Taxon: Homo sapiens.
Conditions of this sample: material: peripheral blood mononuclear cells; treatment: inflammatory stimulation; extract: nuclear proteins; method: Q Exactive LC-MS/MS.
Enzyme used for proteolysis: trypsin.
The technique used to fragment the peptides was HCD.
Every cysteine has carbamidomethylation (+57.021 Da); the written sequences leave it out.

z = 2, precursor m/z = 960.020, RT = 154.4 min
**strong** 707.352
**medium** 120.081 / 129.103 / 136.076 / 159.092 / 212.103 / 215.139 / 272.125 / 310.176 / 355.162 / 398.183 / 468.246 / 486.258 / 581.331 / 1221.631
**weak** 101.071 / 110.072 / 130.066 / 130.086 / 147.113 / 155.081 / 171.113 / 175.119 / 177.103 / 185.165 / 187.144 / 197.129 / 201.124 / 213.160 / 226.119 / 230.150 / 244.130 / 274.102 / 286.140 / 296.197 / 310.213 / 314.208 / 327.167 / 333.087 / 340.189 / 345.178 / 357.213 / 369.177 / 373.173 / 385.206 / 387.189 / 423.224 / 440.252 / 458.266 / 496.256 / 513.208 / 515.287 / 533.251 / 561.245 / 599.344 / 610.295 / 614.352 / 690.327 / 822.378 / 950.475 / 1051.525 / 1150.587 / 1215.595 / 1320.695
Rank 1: GDVLTIVAVTKDPNWYK
Match confidence: 99%
Other candidates: none in contention
Modifications: none | Formula: C89H139N21O26 | Calculated monoisotopic mass: 1918.0200 Da | Share of listed intensity explained: 76% | From protein: Tyrosine-protein kinase CSK (CSK, P41240) | Residues: 33-49 | Order not shown by the fragments: G1-V3
Peak identities:
- y5, 707.35
- b3, 272.13
- b5-H2O, 468.25
- y1-H2O, 129.10
- imm. Y, 136.08
- internal PN, 212.10
- internal PNW, 398.18
- b5, 486.26
- internal LT, 215.14
- b6-H2O, 581.33
- imm. W, 159.09
- y10, 1221.63
- y2, 310.18
- y3, 496.26
- y8, 1051.53
- y11, 1320.70
- internal VL, 213.16
- b4, 385.21
- internal LT-CO, 187.14
- internal VLT, 314.21
- y6, 822.38
- y1, 147.11
- internal VLT-H2O, 296.20
- internal LT-H2O, 197.13
- internal VL-CO, 185.17
- a3, 244.13
- y9, 1150.59
- y1-NH3, 130.09
- y5-NH3, 690.33
- a4, 357.21
- y7, 950.48
- internal TKD, 345.18
- internal PNWY, 561.25
- internal VA, 171.11
- internal TKD-H2O, 327.17
- internal TK, 230.15
- internal VT, 201.12
- y4, 610.30
- internal DPNW, 513.21
- b6, 599.34